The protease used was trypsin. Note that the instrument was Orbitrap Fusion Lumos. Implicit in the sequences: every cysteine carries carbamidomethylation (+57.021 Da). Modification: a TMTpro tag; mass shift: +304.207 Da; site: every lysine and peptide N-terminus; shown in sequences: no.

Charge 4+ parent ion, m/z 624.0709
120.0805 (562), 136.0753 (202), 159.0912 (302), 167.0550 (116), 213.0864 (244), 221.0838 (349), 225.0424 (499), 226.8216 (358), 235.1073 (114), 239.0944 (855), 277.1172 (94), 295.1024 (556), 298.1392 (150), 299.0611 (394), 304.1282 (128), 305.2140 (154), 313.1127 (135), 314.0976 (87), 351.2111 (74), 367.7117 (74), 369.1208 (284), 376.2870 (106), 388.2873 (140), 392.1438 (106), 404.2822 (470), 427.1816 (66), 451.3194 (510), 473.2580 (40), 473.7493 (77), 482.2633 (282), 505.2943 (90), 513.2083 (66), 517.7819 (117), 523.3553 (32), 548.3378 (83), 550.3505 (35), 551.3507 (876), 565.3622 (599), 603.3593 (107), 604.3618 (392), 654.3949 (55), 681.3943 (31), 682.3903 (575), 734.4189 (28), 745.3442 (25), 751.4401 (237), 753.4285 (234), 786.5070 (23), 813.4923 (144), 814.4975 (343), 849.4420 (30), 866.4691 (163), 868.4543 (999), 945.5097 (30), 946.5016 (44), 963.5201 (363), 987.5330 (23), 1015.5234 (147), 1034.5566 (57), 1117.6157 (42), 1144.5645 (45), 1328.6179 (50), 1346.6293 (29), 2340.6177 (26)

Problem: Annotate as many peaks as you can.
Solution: imm F 120.0805, imm W 159.0912, int(PD) 213.0864, int(FE) 277.1172, whole tag 305.2140, y3-NH3^2 367.7117, a1 376.2870, int(DFE) 392.1438, b1 404.2822, y1 451.3194, y5-H2O^2 473.2580, y5-NH3^2 473.7493, y5^2 482.2633, int(PDWN) 513.2083, y6^2 517.7819, a2 523.3553, y2-NH3 548.3378, b2 551.3507, y2 565.3622, a3 654.3949, b3 682.3903, y3-NH3 734.4189, y3 751.4401, b4 753.4285, y4-NH3 849.4420, y4 866.4691, b5 868.4543, y5-H2O 945.5097, y5-NH3 946.5016, y5 963.5201, a6 987.5330, b6 1015.5234, y6 1034.5566, b7 1144.5645, b9-H2O 1328.6179, b9 1346.6293

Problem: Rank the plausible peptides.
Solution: VFMADFEDSLAPDWNK (99%)

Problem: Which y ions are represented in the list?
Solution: y1, y2, y3, y4, y5 and y6.

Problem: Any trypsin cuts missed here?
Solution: There are none.

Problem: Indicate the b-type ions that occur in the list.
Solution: b1, b2, b3, b4, b5, b6, b7 and b9.

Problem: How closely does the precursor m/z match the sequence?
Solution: Error +0.1 ppm vs. calculated m/z 624.0708.